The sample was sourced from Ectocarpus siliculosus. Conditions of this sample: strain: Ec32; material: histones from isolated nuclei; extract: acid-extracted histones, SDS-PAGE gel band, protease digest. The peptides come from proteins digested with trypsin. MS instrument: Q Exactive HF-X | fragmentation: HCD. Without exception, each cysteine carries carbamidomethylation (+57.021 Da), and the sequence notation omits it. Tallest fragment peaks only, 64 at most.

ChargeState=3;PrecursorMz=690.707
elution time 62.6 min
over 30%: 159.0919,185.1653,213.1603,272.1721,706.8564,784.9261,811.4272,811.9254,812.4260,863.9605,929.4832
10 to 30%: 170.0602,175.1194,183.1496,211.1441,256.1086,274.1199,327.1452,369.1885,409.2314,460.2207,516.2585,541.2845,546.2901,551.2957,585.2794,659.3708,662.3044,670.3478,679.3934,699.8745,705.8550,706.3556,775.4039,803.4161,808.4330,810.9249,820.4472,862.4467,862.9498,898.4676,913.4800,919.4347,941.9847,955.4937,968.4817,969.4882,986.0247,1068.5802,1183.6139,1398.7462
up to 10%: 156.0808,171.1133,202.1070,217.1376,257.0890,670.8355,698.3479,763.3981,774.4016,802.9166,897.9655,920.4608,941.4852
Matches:
1) VLMSAGLSKDLFEKYNVR (confidence 99%)
PTMs: none
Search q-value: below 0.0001
From protein: 50S ribosomal protein L24, chloroplastic (Esi_0091_0005, D7G8N0)
Location: 54-71
Taxon: Ectocarpus siliculosus
Neutral mass: 2069.099 Da
Peaks accounted for:
internal GL	171.1133
y1	175.1194
a2	185.1653
b2	213.1603
b6-H2O	541.2845
y4	551.2957
y5	679.3934
y11²⁺	699.8745
y13²⁺	784.9261
y6	808.4330
y14-NH3²⁺	811.9254
y14-NH3²⁺ isotope	812.4260
y14²⁺	820.4472
y15²⁺	863.9605
y16²⁺	929.4832
y7	955.4937
y17²⁺	986.0247
y8	1068.5802
y9	1183.6139
y11	1398.7462